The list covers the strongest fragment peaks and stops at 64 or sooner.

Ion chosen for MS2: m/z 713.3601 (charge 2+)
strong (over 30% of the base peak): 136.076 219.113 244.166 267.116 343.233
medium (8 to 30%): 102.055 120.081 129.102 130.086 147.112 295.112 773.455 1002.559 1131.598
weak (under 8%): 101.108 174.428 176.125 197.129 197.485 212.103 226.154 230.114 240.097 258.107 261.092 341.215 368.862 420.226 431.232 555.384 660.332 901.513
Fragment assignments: y2 (244.166), a2 (267.116), Imm-Y (136.076), y3 (343.233), b2 (295.112), y10 (1131.598), y9 (1002.559), y1-H2O (129.102), y1 (147.112), y7 (773.455), Imm-E (102.055), y1-NH3 (130.086), y8 (901.513), int(TQ) (230.114), int(SMLV) (431.232), int(VP) (197.129), y2-H2O (226.154), y5 (555.384), Imm-K (101.108), int(TQ-H2O) (212.103)
Hits:
1) YMETQSMLVVPK: 99%
Modified residues: none
Calculated monoisotopic mass: 1424.7044 Da
Intensity explained: 75%
Bonds covered: 8 of 11
Order not fixed by the main ion series: Y1-M2, S6-M7, L8-V9

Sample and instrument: Organism(s): Homo sapiens. Sample details: method: Q Exactive, LC-MS/MS. MS/MS fragmentation: HCD.